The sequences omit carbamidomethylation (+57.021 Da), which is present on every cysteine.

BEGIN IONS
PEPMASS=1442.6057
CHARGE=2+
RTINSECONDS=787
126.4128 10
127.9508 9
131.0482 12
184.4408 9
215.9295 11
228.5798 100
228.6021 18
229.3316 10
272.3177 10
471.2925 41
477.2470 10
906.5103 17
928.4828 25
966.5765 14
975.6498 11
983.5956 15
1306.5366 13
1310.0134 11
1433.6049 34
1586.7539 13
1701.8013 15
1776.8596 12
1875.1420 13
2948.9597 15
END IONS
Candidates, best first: {"ASESSSSEESSDDDDEEDQKKQPVQK": "60%"}
Observed mass: 2883.197 Da
Interpreted peaks: 471.29 is y4+, 966.58 is y8-NH3+, 983.60 is y8+, 1433.60 is parent-H2O++, 1586.75 is y13+, 1701.80 is y14+

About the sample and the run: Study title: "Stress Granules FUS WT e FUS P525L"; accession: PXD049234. The sample was obtained from Homo sapiens. Proteolysis was carried out with trypsin. Spectra from Orbitrap Exploris 480, fragmentation method HCD.